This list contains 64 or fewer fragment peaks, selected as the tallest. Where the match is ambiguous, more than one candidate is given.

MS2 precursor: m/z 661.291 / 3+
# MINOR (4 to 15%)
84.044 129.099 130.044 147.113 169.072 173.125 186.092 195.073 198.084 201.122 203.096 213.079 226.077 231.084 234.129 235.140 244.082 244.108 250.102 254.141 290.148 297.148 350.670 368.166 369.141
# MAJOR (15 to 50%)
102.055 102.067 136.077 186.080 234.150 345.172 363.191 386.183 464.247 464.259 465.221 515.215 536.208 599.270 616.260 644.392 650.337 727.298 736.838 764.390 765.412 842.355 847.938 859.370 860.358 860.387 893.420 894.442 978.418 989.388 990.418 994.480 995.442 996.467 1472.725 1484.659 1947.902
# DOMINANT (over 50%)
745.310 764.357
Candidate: RNDETENETENSVTESK, confident
Elemental formula: C76H124N24O38
Calculated monoisotopic mass: 1980.8508 Da
Backbone bonds with an ion: 14 of 16
Source protein: Translation initiation factor IF-2 (infB, Q9ZM46)
Location: 222-238
Precursor neutral mass: 1980.851 Da
Residues the ladder does not order: R1-N2, S12-V13
Marked peaks: 84.044 -> Imm-E-H2O | 102.055 -> Imm-E | 136.077 -> b2^2 | 147.113 -> y1 | 234.150 -> y2 | 345.172 -> y3-H2O | 363.191 -> y3 | 368.166 -> b3-H2O | 369.141 -> b3-NH3 | 386.183 -> b3 | 464.247 -> y4 | 515.215 -> b4 | 536.208 -> b9-H2O^2 | 616.260 -> b5 | 650.337 -> y6 | 727.298 -> b6-H2O | 745.310 -> b6 | 764.390 -> y7 | 842.355 -> b7-NH3 | 859.370 -> b7 | 860.358 -> b7 isotope | 893.420 -> y8 | 994.480 -> y9

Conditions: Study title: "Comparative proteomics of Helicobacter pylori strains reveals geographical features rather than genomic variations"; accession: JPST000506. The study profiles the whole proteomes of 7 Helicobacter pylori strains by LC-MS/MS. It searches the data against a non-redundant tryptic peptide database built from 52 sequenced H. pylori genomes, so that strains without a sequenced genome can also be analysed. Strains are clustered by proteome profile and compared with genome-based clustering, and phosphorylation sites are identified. Bacterial cell lysates digested with trypsin, with phosphopeptide analysis; LC-MS/MS on Q Exactive and TripleTOF 5600 instruments. Sample conditions: organism: Helicobacter pylori. Proteolytic enzyme: trypsin.